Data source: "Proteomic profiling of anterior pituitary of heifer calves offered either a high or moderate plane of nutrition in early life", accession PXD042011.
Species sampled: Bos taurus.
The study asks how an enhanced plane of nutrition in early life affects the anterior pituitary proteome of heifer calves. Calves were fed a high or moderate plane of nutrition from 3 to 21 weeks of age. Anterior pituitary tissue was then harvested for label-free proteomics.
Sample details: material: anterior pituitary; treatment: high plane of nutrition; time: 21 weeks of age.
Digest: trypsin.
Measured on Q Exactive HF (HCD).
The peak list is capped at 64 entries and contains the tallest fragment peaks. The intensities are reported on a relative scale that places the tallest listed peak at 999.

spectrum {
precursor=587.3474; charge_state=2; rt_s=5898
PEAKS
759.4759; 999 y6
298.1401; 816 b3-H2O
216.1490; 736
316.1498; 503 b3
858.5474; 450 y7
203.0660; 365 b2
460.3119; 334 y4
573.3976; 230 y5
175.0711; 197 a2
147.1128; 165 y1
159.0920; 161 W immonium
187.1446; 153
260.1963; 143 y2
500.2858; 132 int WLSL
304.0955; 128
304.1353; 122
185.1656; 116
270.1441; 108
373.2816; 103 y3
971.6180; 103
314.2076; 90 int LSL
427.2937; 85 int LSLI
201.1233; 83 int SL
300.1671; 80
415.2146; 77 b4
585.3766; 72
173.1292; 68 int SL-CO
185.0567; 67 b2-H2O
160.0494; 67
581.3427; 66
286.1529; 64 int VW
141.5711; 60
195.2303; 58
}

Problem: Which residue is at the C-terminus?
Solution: Lysine (K)

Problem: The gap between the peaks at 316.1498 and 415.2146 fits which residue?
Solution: The residue matching the gap of 99.0648 is valine (V), residue mass 99.0684.

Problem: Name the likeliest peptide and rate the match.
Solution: DSLVWLSLIK, very high

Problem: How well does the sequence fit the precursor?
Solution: The m/z calculates to 587.3475, so the error is -0.2 ppm.

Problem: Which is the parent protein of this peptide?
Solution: Deoxyribose-phosphate aldolase (DERA, Q3T0V9), residues 264 to 273.

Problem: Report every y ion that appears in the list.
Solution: y1, y2, y3, y4, y5, y6 and y7.